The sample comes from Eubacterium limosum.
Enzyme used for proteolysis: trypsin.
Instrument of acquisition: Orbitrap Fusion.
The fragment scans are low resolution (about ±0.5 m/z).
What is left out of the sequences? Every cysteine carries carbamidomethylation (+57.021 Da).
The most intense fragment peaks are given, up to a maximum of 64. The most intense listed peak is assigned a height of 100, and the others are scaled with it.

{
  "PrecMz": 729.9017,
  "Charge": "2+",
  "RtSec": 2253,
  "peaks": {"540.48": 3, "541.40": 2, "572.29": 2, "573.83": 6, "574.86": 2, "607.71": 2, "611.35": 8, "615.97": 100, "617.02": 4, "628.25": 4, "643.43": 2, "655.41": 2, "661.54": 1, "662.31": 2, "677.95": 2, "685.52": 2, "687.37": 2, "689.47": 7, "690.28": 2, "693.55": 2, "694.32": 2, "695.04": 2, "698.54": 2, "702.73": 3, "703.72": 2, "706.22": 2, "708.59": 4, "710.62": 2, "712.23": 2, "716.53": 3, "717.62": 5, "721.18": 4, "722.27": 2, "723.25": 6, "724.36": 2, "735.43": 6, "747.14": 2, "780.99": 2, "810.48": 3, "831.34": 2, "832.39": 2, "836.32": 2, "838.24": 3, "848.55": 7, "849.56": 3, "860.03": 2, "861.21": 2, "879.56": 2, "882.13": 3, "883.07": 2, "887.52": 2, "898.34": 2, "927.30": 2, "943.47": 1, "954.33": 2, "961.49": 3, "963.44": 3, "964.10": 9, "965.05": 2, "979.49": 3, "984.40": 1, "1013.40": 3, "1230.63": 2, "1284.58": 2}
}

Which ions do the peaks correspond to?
{"y(6)": 735.43, "y(7) +I": 848.55, "y(8) +I": 961.49, "y(11) +PGD": 1230.63, "y(11) 2+": 615.97, "b(6)": 611.35, "y(7) M+1": 849.56}

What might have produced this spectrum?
{"LDPGDIIYNAVLR": 0.99}

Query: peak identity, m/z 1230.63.
The ion y(11) gives the peak at m/z 1230.63; it corresponds to the last 11 residues (PGDIIYNAVLR), charge 1+.

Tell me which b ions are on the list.
b6.